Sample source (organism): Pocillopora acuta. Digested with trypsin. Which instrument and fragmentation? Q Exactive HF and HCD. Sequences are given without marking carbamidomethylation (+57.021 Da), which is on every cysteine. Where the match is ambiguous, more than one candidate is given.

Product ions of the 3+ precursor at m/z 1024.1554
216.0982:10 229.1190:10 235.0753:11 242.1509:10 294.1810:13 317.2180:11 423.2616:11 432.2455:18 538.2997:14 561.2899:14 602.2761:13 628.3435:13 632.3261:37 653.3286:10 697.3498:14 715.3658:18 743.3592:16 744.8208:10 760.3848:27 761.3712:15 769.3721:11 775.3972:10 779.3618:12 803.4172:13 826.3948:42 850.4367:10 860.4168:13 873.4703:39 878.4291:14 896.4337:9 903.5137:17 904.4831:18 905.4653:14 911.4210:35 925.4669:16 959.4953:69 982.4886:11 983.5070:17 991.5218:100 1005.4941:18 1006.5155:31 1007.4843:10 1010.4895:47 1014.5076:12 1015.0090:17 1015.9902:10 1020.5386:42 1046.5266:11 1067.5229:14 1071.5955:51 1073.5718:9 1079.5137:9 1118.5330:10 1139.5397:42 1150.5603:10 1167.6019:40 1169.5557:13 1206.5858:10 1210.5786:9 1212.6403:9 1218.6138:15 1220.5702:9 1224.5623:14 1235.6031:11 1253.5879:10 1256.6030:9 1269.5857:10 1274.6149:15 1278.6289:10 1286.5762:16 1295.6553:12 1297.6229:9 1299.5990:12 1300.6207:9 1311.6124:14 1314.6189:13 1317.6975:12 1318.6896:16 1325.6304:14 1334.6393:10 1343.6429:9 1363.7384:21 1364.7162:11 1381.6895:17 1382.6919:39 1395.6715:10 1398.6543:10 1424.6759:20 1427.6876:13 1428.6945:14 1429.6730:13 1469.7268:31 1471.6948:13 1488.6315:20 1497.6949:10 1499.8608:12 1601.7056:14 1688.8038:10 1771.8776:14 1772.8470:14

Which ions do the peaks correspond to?
y3 317.22, y4 432.25, y5 561.29, y6 632.33, y7 760.38, y8 873.47, y9 1020.54, y10 1167.60, y11 1295.66, y12 1382.69, y13 1469.73, b5 538.30, b6 653.33, b9 911.42, b10 1010.49, b11 1139.54, b12 1286.58, b14 1488.63, b14^2+ 744.82, b15 1601.71, y7-NH3 743.36, y11-NH3 1278.63, b8-H2O 779.36

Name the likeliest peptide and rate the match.
SVTLHDSGNVEM(+15.99)SDLSSQFFLQAEDIGK
Confidence in the match: probable

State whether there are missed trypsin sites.
No missed sites.

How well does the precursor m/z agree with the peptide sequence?
From the calculated m/z, 1024.1485, an error of +6.7 ppm follows.

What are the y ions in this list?
y3, y4, y5, y6, y7, y8, y9, y10, y11, y12 and y13.